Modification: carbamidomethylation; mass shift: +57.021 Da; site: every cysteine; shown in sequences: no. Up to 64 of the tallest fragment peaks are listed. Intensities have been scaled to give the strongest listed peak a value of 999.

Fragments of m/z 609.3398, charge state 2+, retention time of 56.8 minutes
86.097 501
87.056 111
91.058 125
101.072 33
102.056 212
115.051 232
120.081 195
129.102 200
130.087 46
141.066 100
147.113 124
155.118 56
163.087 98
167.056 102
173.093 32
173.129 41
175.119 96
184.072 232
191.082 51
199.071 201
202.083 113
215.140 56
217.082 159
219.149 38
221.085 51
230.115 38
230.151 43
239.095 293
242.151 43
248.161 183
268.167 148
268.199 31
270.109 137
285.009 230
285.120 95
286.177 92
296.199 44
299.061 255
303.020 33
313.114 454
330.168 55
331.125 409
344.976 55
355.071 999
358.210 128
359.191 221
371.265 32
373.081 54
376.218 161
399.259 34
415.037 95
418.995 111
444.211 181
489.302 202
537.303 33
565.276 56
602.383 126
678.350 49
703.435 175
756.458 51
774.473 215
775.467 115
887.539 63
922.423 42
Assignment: [+43.0058]-ASELATLIQTK
Est. probability: 99%
Also possible: none close
Modified residues: carbamylation on the N-terminus | Molecular formula: C52H92N14O19 | Mass error: -1.0 ppm | Protein match: Supervillin (SVIL, O95425) | Taxon: Homo sapiens | Measured neutral mass: 1216.665 Da | Stretches of unproven order: none
Marked peaks:
imm(L/I)	86.10
a1	87.06
imm(Q)	101.07
imm(E)	102.06
b1	115.05
y1-H2O	129.10
y1-NH3	130.09
y1	147.11
AT internal	173.09
b2-H2O	184.07
SE-H2O internal	199.07
b2	202.08
TL internal	215.14
SE internal	217.08
QT internal	230.12
y2-H2O	230.15
IQ internal	242.15
y2	248.16
LAT-H2O internal	268.17
LAT internal	286.18
b3-H2O	313.11
SEL internal	330.17
b3	331.13
y3-H2O	358.21
y3-NH3	359.19
y3	376.22
LATL internal	399.26
b4	444.21
y4	489.30
y5	602.38
y6	703.44
y7-H2O	756.46
y7	774.47

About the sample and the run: Sample species: Homo sapiens. Experimental condition: material: lung tissue; clinical group: lung squamous cell carcinoma tumor; method: label-free LC-MS/MS, Q Exactive, basic reversed-phase fractionation; fraction: bRPLC fraction 10. Digest: trypsin. How were the ions fragmented? By HCD.